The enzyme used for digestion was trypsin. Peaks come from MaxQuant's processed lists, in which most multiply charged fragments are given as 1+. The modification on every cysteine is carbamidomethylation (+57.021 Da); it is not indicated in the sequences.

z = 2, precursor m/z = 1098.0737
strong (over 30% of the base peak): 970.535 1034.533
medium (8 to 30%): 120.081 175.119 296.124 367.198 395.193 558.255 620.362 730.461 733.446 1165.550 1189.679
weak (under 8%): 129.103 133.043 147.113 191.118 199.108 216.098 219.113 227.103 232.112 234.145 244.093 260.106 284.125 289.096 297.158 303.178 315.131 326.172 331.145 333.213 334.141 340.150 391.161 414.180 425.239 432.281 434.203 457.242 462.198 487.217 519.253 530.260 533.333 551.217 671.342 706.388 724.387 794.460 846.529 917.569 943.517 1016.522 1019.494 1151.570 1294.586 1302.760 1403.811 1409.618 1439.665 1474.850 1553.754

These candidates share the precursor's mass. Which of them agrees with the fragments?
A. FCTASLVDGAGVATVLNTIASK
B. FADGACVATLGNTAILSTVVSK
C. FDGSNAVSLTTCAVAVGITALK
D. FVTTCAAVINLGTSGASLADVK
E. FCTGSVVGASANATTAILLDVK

Selected: B, FADGACVATLGNTAILSTVVSK.

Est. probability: 99%
Peak labels: Imm-F (120.081), y1-H2O (129.103), Imm-C(cam) (133.043), y1 (147.113), a2 (191.118), b2 (219.113), y2 (234.145), y3 (333.213), b3 (334.141), b4 (391.161), y4 (432.281), a5 (434.203), b5 (462.198), y5 (533.333), y6 (620.362), y7 (733.446), y8 (846.529), y9 (917.569), y12 (1189.679), y13 (1302.760), y14 (1403.811), y15 (1474.850)